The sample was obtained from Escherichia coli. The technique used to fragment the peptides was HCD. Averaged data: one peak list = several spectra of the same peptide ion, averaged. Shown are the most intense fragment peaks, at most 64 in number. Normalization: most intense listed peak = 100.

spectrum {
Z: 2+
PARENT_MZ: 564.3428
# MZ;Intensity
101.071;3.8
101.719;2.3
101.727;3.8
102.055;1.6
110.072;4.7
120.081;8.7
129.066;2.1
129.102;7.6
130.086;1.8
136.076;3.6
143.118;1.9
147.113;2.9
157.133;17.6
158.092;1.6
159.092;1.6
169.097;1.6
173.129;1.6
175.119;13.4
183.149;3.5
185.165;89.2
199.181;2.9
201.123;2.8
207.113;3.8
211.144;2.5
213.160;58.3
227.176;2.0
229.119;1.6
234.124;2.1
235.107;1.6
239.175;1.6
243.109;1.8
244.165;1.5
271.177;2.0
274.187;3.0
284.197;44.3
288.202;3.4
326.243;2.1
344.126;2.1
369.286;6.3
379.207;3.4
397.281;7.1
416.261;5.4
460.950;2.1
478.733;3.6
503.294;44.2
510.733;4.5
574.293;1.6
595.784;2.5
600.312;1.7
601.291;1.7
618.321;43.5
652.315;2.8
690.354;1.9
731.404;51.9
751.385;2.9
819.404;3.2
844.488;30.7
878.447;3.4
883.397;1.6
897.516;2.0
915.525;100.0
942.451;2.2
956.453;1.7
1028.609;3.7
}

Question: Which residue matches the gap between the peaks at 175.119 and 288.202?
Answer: The gap is 113.083, which matches leucine or isoleucine (L/I), residue mass 113.084.

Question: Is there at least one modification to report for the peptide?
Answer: None to report.

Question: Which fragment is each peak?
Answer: internal-GA-CO at 101.071; internal-GA at 129.066; y1-NH3+ at 158.092; y1+ at 175.119; a2+ at 185.165; internal-LL-CO at 199.181; internal-LD-CO at 201.123; b2+ at 213.160; internal-LL at 227.176; internal-LD at 229.119; y2-NH3+ at 271.177; b3+ at 284.197; y2+ at 288.202; a4+ at 369.286; b4+ at 397.281; y4+ at 416.261; y5+ at 503.294; y6-H2O+ at 600.312; y6-NH3+ at 601.291; y6+ at 618.321; y7+ at 731.404; y8+ at 844.488; y9-H2O+ at 897.516; y9+ at 915.525; y10+ at 1028.609

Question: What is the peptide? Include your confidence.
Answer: VIALLDSGALR
Confidence in the match: secure, 99%
Competing matches: none